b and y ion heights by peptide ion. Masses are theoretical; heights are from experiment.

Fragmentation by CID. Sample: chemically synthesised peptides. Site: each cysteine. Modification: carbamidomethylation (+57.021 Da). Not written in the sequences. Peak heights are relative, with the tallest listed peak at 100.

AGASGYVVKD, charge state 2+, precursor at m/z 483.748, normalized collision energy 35
m/z 200.103; i 8.00; id b3 | m/z 262.140; i 58.98; id y2 | m/z 287.135; i 10.00; id b4 | m/z 344.156; i 5.00; id b5 |
m/z 361.208; i 32.01; id y3 | m/z 384.200; i 3.00; id y7^2 | m/z 417.229; i 26.00; id b9^2 | m/z 419.719; i 18.01; id y8^2 |
m/z 448.230; i 5.00; id y9^2 | m/z 460.277; i 23.00; id y4 | m/z 507.220; i 18.99; id b6 | m/z 606.288; i 25.00; id b7 |
m/z 623.340; i 16.00; id y5 | m/z 680.361; i 43.99; id y6 | m/z 705.357; i 100.00; id b8 | m/z 767.393; i 45.00; id y7 |
m/z 833.452; i 17.00; id b9 | m/z 838.430; i 17.00; id y8 | m/z 895.452; i 7.00; id y9

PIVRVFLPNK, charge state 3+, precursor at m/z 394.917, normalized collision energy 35
m/z 147.113; i 3.00; id y1 | m/z 211.144; i 7.00; id b2 | m/z 233.660; i 3.00; id b4^2 | m/z 261.156; i 2.00; id y2 |
m/z 310.213; i 1.00; id b3 | m/z 356.729; i 7.00; id b6^2 | m/z 358.208; i 12.00; id y3 | m/z 359.218; i 3.00; id y6^2 |
m/z 413.271; i 6.00; id b7^2 | m/z 437.269; i 2.00; id y7^2 | m/z 461.797; i 5.00; id b8^2 | m/z 466.314; i 1.00; id b4 |
m/z 471.293; i 3.00; id y4 | m/z 486.803; i 100.00; id y8^2 | m/z 518.819; i 5.00; id b9^2 | m/z 543.345; i 33.01; id y9^2 |
m/z 565.382; i 1.00; id b5 | m/z 618.361; i 1.00; id y5 | m/z 712.450; i 5.00; id b6 | m/z 825.535; i 8.00; id b7

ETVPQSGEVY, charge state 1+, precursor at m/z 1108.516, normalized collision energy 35
m/z 554.246; i 2.00; id y5 | m/z 555.277; i 2.00; id b5 | m/z 642.309; i 1.00; id b6 | m/z 699.331; i 2.00; id b7 |
m/z 779.357; i 100.00; id y7 | m/z 828.373; i 9.00; id b8 | m/z 878.425; i 8.00; id y8 | m/z 927.442; i 32.01; id b9

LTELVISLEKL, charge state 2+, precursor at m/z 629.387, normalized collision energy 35
m/z 215.139; i 4.88; id b2 | m/z 260.197; i 17.08; id y2 | m/z 295.181; i 4.88; id y5^2 | m/z 344.182; i 4.88; id b3 |
m/z 389.239; i 7.32; id y3 | m/z 457.266; i 24.39; id b4 | m/z 457.800; i 56.10; id y8^2 | m/z 502.324; i 21.95; id y4 |
m/z 556.334; i 58.54; id b5 | m/z 563.840; i 100.00; id b10^2 | m/z 572.845; i 31.71; id y10^2 | m/z 589.356; i 60.99; id y5 |
m/z 669.418; i 63.43; id b6 | m/z 702.440; i 39.01; id y6 | m/z 756.450; i 9.75; id b7 | m/z 801.508; i 21.95; id y7 |
m/z 869.534; i 12.19; id b8 | m/z 914.592; i 14.64; id y8 | m/z 998.577; i 34.16; id b9 | m/z 1043.635; i 17.08; id y9 |
m/z 1126.672; i 24.39; id b10 | m/z 1144.682; i 2.44; id y10

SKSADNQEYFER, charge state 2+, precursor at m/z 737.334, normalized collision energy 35
m/z 216.134; i 9.00; id b2 | m/z 303.166; i 5.00; id b3 | m/z 304.162; i 5.00; id y2 | m/z 374.203; i 5.00; id b4 |
m/z 430.691; i 2.00; id b8^2 | m/z 436.201; i 1.00; id y6^2 | m/z 451.230; i 21.00; id y3 | m/z 489.230; i 38.99; id b5 |
m/z 586.254; i 3.00; id y9^2 | m/z 603.273; i 4.00; id b6 | m/z 614.293; i 40.99; id y4 | m/z 629.770; i 1.00; id y10^2 |
m/z 693.818; i 9.00; id y11^2 | m/z 731.332; i 1.00; id b7 | m/z 743.336; i 14.00; id y5 | m/z 860.374; i 12.00; id b8 |
m/z 871.394; i 18.01; id y6 | m/z 985.437; i 95.02; id y7 | m/z 1023.438; i 8.00; id b9 | m/z 1100.464; i 34.01; id y8 |
m/z 1170.506; i 5.00; id b10 | m/z 1171.501; i 35.01; id y9 | m/z 1258.533; i 100.00; id y10 | m/z 1299.549; i 11.00; id b11

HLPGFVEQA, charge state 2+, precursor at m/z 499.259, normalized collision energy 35
m/z 218.114; i 14.00; id y2 | m/z 251.150; i 8.00; id b2 | m/z 326.184; i 12.00; id b6^2 | m/z 347.156; i 17.00; id y3 |
m/z 348.203; i 2.00; id b3 | m/z 390.706; i 62.99; id b7^2 | m/z 405.224; i 5.00; id b4 | m/z 446.225; i 21.00; id y4 |
m/z 454.735; i 100.00; id b8^2 | m/z 552.293; i 21.00; id b5 | m/z 593.293; i 2.00; id y5 | m/z 651.361; i 62.99; id b6 |
m/z 747.367; i 5.00; id y7 | m/z 780.404; i 34.01; id b7 | m/z 908.462; i 3.00; id b8

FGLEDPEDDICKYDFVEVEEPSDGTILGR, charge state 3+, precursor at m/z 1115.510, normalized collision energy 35
m/z 345.224; i 2.00; id y3 | m/z 447.224; i 2.00; id b4 | m/z 458.309; i 3.00; id y4 | m/z 562.251; i 7.00; id b5 |
m/z 616.378; i 9.00; id y6 | m/z 731.405; i 3.00; id y7 | m/z 788.346; i 2.00; id b7 | m/z 818.437; i 3.00; id y8 |
m/z 849.354; i 2.00; id b14^2 | m/z 881.928; i 2.00; id y16^2 | m/z 903.373; i 4.00; id b8 | m/z 915.489; i 100.00; id y9 |
m/z 922.888; i 5.00; id b15^2 | m/z 963.460; i 5.00; id y17^2 | m/z 972.422; i 12.00; id b16^2 | m/z 1018.400; i 4.00; id b9 |
m/z 1027.507; i 6.00; id y18^2 | m/z 1036.943; i 11.00; id b17^2 | m/z 1044.532; i 32.01; id y10 | m/z 1086.478; i 25.00; id b18^2 |
m/z 1131.484; i 5.00; id b10 | m/z 1150.999; i 16.00; id b19^2 | m/z 1173.575; i 39.99; id y11 | m/z 1215.520; i 54.00; id b20^2 |
m/z 1221.578; i 4.00; id y21^2 | m/z 1272.643; i 21.00; id y12 | m/z 1279.092; i 1.00; id y22^2 | m/z 1291.515; i 5.00; id b11 |
m/z 1307.562; i 1.00; id b22^2 | m/z 1365.076; i 2.00; id b23^2 | m/z 1392.139; i 27.00; id y24^2 | m/z 1393.587; i 13.00; id b24^2 |
m/z 1401.686; i 18.99; id y13 | m/z 1419.610; i 3.00; id b12 | m/z 1444.111; i 1.00; id b25^2 | m/z 1449.653; i 7.00; id y25^2 |
m/z 1500.754; i 9.00; id y14 | m/z 1514.174; i 1.00; id y26^2 | m/z 1557.195; i 8.00; id b27^2 | m/z 1582.673; i 1.00; id b13 |
m/z 1647.822; i 2.00; id y15 | m/z 1697.700; i 4.00; id b14 | m/z 1844.768; i 2.00; id b15 | m/z 1925.913; i 1.00; id y17 |
m/z 1943.837; i 5.00; id b16

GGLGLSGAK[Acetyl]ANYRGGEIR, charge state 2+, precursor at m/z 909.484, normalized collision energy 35
m/z 285.156; i 2.00; id b4 | m/z 288.203; i 28.00; id y2 | m/z 398.240; i 4.00; id b5 | m/z 417.246; i 2.00; id y3 |
m/z 427.740; i 2.00; id b10^2 | m/z 474.267; i 3.00; id y4 | m/z 485.272; i 2.00; id b6 | m/z 518.270; i 1.00; id y9^2 |
m/z 531.289; i 22.00; id y5 | m/z 542.293; i 2.00; id b7 | m/z 603.323; i 2.00; id y10^2 | m/z 613.330; i 3.00; id b8 |
m/z 638.841; i 7.00; id y11^2 | m/z 667.352; i 7.00; id y12^2 | m/z 672.855; i 1.00; id b14^2 | m/z 687.390; i 6.00; id y6 |
m/z 701.365; i 3.00; id b15^2 | m/z 710.868; i 6.00; id y13^2 | m/z 765.887; i 10.00; id b16^2 | m/z 767.410; i 7.00; id y14^2 |
m/z 783.436; i 3.00; id b9 | m/z 795.921; i 9.00; id y15^2 | m/z 822.429; i 5.00; id b17^2 | m/z 850.453; i 5.00; id y7 |
m/z 852.463; i 8.00; id y16^2 | m/z 854.473; i 4.00; id b10 | m/z 880.974; i 3.00; id y17^2 | m/z 964.496; i 3.00; id y8 |
m/z 1035.533; i 5.00; id y9 | m/z 1131.579; i 2.00; id b12 | m/z 1205.639; i 4.00; id y10 | m/z 1276.676; i 2.00; id y11 |
m/z 1287.680; i 21.00; id b13 | m/z 1333.697; i 1.00; id y12 | m/z 1344.702; i 4.00; id b14 | m/z 1401.723; i 6.00; id b15 |
m/z 1420.729; i 2.00; id y13 | m/z 1530.766; i 100.00; id b16 | m/z 1533.813; i 3.00; id y14 | m/z 1643.850; i 23.00; id b17

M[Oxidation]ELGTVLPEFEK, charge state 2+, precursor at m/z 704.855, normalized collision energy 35
m/z 276.155; i 2.00; id y2 | m/z 277.085; i 14.00; id b2 | m/z 390.169; i 39.99; id b3 | m/z 423.224; i 5.00; id y3 |
m/z 447.191; i 6.00; id b4 | m/z 548.238; i 9.00; id b5 | m/z 552.266; i 2.00; id y4 | m/z 566.816; i 2.00; id y10^2 |
m/z 631.337; i 3.00; id y11^2 | m/z 647.307; i 23.00; id b6 | m/z 649.319; i 100.00; id y5 | m/z 760.391; i 27.00; id b7 |
m/z 762.403; i 73.00; id y6 | m/z 861.472; i 31.01; id y7 | m/z 962.519; i 27.00; id y8 | m/z 986.486; i 3.00; id b9 |
m/z 1019.541; i 75.00; id y9 | m/z 1132.625; i 30.00; id y10 | m/z 1133.555; i 16.00; id b10 | m/z 1261.667; i 2.00; id y11 |
m/z 1262.597; i 4.00; id b11

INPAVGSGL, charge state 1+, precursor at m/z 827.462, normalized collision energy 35
m/z 325.187; i 1.00; id b3 | m/z 396.224; i 5.00; id b4 | m/z 432.245; i 9.00; id y5 | m/z 495.293; i 27.00; id b5 |
m/z 552.314; i 8.00; id b6 | m/z 600.335; i 100.00; id y7 | m/z 639.346; i 18.99; id b7 | m/z 696.367; i 29.00; id b8 |
m/z 714.378; i 7.00; id y8